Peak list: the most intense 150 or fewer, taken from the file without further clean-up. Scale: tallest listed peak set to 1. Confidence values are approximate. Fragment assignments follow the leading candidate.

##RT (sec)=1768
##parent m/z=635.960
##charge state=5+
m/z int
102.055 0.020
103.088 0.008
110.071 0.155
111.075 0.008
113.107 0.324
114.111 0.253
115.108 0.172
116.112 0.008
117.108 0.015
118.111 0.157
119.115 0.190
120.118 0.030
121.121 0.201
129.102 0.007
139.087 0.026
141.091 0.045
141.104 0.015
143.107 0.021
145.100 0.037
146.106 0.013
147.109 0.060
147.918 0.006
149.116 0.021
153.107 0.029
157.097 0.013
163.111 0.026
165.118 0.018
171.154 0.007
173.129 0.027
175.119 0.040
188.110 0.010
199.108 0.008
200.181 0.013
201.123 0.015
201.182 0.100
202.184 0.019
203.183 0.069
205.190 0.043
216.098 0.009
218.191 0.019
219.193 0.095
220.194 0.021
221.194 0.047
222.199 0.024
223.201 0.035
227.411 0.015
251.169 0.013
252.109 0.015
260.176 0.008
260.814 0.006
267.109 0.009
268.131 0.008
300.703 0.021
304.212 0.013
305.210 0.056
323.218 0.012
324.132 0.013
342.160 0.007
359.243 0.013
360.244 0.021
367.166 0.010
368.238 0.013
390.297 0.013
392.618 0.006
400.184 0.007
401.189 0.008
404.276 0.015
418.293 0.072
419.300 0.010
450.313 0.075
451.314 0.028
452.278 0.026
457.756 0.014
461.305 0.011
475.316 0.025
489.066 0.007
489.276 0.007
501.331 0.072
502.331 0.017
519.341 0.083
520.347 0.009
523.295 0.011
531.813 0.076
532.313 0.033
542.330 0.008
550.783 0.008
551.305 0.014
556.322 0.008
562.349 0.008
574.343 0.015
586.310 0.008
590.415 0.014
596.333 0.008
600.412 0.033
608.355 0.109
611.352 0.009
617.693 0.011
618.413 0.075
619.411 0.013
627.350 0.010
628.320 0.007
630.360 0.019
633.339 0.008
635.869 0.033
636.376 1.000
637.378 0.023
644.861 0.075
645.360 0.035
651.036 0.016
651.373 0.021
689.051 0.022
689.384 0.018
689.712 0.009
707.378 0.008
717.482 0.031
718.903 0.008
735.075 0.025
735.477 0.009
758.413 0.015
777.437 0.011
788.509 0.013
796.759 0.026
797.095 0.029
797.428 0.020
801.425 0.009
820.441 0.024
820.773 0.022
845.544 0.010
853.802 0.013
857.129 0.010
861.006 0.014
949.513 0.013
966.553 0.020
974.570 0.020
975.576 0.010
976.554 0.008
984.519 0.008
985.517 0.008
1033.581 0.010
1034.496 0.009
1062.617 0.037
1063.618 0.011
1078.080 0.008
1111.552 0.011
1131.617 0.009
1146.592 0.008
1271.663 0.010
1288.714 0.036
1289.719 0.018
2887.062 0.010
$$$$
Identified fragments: y1 +R at 175.119, y2++ +K[iTRAQ8plex] at 304.212, y3 +Q at 735.477, y3++ at 368.238, y6 +PTE at 1062.617, y6++ at 531.813, y7++ +E at 596.333, y8 +P at 1288.714, y8++ at 644.861, y9++ +K[iTRAQ8plex] at 861.006, y9+++ at 574.343, y11+++ +TE at 651.036, y12+++ +N at 689.051, y15+++ +GEH at 796.759, y16+++ +A at 820.441, b1 +[iTRAQ8plex]-I at 418.293, b2 +T at 519.341, b3 +V at 618.413, b4 +V at 717.482, b5 +A at 788.509, b6 +G at 845.544, b7 +E at 974.570, b8++ +H at 556.322, b18+++ at 857.129, y6-NH3++ at 523.295, y8-NH3 at 1271.663, b2-H2O at 501.331, a1 at 390.297, a3 at 590.415, internal GEH at 324.132, internal NTEK[iTRAQ8plex] at 777.437, imm. E at 102.055, imm. H at 110.071, whole tag at 305.210, reporter at 113.107, reporter at 114.111, reporter at 115.108, reporter at 116.112, reporter at 117.108, reporter at 118.111, reporter at 119.115, reporter at 120.118, reporter at 121.121, imm. H isotope at 111.075, b2-H2O isotope at 502.331, b2 isotope at 520.347, y6++ isotope at 532.313, b3 isotope at 619.411, y8++ isotope at 645.360, y11+++ isotope at 651.373, y12+++ isotope at 689.384, y12+++ 2nd isotope at 689.712, y15+++ isotope at 797.095, y15+++ 2nd isotope at 797.428, y16+++ isotope at 820.773, b7 isotope at 975.576, y6 isotope at 1063.618, y8 isotope at 1289.719
First choice: [iTRAQ8plex]-ITVVAGEHNTEK[iTRAQ8plex]PEPTEQK[iTRAQ8plex]R
Match confidence: 0.99
Modified residues: an iTRAQ 8-plex tag on the N-terminus, an iTRAQ 8-plex tag on K12 and an iTRAQ 8-plex tag on K19
Theoretical neutral mass: 3174.7765 Da
Backbone bonds with an ion: 16 of 19
Protein match: Coagulation factor IX (F9, A0A452EIS8)
Residues: 276-295
Residues the ladder does not order: T10-E11, P15-E17

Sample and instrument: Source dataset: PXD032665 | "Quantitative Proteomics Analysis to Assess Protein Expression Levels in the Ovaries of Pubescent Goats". The biological material was derived from Capra hircus. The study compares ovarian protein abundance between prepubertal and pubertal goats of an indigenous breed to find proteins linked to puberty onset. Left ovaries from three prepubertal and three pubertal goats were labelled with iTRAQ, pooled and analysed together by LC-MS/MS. Sample conditions: strain: Anhui white goat; material: ovary; itraq mix: prepubertal and pubertal ovaries. Protease: trypsin. Tandem mass spectra were obtained on Q Exactive HF.